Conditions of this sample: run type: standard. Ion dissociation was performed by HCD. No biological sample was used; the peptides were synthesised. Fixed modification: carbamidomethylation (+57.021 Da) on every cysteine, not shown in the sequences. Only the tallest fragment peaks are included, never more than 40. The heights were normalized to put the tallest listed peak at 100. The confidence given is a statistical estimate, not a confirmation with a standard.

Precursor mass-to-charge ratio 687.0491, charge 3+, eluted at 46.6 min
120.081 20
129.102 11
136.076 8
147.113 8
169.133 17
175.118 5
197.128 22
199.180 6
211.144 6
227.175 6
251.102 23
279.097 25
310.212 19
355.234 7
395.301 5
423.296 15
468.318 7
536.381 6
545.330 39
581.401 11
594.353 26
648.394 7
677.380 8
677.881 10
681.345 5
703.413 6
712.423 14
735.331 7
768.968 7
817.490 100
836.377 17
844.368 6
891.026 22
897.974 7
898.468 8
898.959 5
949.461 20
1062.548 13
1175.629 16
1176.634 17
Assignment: DYFPIQLVKTHNLLTTR 90%
PTMs: none
Chemical formula: C95H151N25O26
Theoretical neutral mass: 2058.1262 Da
Intensity explained: 56%
Bond coverage: 6 of 16
Observed mass: 2058.125 Da
Order taken from the database: D1-Y2, L7-T16
Identified fragments: {"y1": 175.118, "y11(2+)": 648.394, "y12(2+)": 712.423, "y13(2+)": 768.968, "y14(2+)": 817.490, "y14(3+)": 545.330, "y15(2+)": 891.026, "y15(3+)": 594.353, "b2": 279.097, "y12-H2O(2+)": 703.413, "a2": 251.102, "int LL-CO": 199.180, "int PI": 211.144, "int LL": 227.175, "int IQL": 355.234, "F immonium": 120.081, "Y immonium": 136.076}